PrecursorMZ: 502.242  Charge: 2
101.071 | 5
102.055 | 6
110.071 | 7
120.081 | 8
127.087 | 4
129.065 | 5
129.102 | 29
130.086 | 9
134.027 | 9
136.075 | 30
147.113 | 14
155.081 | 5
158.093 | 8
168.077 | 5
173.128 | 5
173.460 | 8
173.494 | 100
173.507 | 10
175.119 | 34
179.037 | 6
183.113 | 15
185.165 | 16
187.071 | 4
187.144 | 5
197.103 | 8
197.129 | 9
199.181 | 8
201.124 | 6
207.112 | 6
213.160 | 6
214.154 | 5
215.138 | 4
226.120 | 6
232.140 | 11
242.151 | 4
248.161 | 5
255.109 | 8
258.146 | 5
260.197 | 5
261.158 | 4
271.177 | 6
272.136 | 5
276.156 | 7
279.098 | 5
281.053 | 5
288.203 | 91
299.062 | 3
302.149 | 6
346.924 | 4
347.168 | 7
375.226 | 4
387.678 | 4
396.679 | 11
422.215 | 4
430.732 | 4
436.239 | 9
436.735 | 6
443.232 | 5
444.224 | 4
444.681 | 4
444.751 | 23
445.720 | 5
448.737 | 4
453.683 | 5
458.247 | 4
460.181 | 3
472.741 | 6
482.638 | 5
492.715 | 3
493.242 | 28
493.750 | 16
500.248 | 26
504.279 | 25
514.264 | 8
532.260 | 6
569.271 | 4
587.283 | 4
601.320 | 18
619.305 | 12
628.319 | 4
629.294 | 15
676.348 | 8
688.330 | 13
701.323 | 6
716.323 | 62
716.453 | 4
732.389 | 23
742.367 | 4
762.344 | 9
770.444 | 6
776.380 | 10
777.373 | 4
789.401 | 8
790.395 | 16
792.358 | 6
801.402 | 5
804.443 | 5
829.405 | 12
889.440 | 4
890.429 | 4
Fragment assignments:
| m/z | ion |
|---|---|
| 147.113 | y1+ |
| 276.156 | y2+ |
| 375.226 | y3+ |
| 601.320 | y5+ |
| 762.344 | y6+ |
| 242.151 | b2+ |
| 129.102 | y1-H2O+ |
| 130.086 | y1-NH3+ |
| 258.146 | y2-H2O+ |
| 101.071 | a1+ |
| 214.154 | a2+ |
| 493.242 | p-H2O++ |
| 102.055 | E immonium |
Assignment: QIC(cm)PEVEK (0.90)
Formula: C42H70N10O16S | Cleavages seen: 5 of 7 | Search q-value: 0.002 | Observed mass: 1002.469 Da

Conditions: The specimen is from Sus scrofa. Sample conditions: material: vocal fold; treatment: decellularized. The sample was digested using trypsin. The instrument in this experiment was Orbitrap Fusion.